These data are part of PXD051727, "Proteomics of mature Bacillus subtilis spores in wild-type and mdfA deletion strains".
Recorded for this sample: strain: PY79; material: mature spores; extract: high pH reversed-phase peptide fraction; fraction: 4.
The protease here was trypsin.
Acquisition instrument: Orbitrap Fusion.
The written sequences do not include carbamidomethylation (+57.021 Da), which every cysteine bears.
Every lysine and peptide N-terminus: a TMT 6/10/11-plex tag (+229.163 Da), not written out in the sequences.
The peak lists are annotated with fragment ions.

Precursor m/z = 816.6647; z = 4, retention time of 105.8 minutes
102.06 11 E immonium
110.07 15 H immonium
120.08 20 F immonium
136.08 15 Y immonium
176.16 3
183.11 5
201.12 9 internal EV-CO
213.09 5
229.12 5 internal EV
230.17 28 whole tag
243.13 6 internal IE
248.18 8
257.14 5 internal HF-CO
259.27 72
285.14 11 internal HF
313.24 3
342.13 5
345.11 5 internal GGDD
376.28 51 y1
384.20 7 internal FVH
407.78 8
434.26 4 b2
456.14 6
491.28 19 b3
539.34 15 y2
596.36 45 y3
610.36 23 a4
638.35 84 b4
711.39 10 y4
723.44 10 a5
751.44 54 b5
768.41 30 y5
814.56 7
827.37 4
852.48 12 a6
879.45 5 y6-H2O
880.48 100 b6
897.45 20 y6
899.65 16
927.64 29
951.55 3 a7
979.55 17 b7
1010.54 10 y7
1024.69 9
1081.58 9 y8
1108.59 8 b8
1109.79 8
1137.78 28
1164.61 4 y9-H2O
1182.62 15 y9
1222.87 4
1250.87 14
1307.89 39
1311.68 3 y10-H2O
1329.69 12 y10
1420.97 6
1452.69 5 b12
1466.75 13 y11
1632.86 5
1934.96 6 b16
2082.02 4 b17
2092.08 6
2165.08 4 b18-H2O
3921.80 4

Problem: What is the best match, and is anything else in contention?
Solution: GFGFIEVEGGDDVFVHFTAIEGDGYK, near certain, 99%

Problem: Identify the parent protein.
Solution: Cold shock protein CspD (cspD, P51777), residues 14 to 39.

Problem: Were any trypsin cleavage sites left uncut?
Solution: Missed cleavages: none.

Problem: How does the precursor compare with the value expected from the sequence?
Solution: The expected m/z is 816.6630, making the error +2.1 ppm.

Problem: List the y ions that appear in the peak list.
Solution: y1, y2, y3, y4, y5, y6, y7, y8, y9, y10 and y11.